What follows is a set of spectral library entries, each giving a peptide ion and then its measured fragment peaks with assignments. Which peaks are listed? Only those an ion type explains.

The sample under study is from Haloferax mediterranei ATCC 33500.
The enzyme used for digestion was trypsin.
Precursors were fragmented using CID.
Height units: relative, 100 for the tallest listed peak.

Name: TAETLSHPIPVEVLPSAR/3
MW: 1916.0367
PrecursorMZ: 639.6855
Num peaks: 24
70.064 45 P immonium
72.080 28 V immonium
74.059 41 a1
86.095 68 L/I immonium
102.054 15 E immonium
145.097 100 a2
169.132 22 int(PV-28)
173.092 54 b2
175.118 30 y1
197.127 14 int(PV)
215.625 21 y4^2+
272.162 27 y5^2+
413.205 12 y4-17
430.237 57 y4
484.281 41 y9^2+
516.257 12 b5
524.277 16 b10^2+
543.316 25 y5
642.393 27 y6
771.438 20 y7
872.990 41 y16^2+
950.482 22 b9
967.551 13 y9
1275.645 18 b12
How sure: 0.99

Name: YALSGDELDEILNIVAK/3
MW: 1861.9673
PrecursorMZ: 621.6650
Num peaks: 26
72.079 12 V immonium
86.095 100 L/I immonium
102.055 20 E immonium
129.102 6 y1-18
136.075 14 Y immonium
147.111 12 y1
207.112 5 a2
218.148 9 y2
235.108 8 b2
245.075 9 int(DE)
317.218 11 y3
348.192 6 b3
430.301 14 y4
435.217 4 b4
498.789 6 y9-18^2+
544.350 12 y5
657.429 37 y6
736.317 10 b7
770.513 11 y7
849.395 4 b8
899.554 5 y8
964.428 4 b9
1014.574 8 y9
1075.457 4 b10-18
1093.457 7 b10
1206.554 4 b11
How sure: 0.99

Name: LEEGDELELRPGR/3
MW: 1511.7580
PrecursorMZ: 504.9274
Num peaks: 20
70.063 8 P immonium
86.096 100 L/I immonium
112.087 3 R-17 immonium
215.139 52 a2
243.134 38 b2
299.694 10 y5^2+
329.190 4 y3
364.216 5 y6^2+
420.757 3 y7^2+
485.277 15 y8^2+
544.220 2 b5
571.307 28 y10^2+
581.359 4 y5-17
626.814 9 y11-18^2+
627.304 3 y11-17^2+
635.823 52 y11^2+
691.349 5 y12-18^2+
691.848 6 y12-18^2+ M+1
700.345 29 y12^2+
710.404 2 y6-17
How sure: 0.99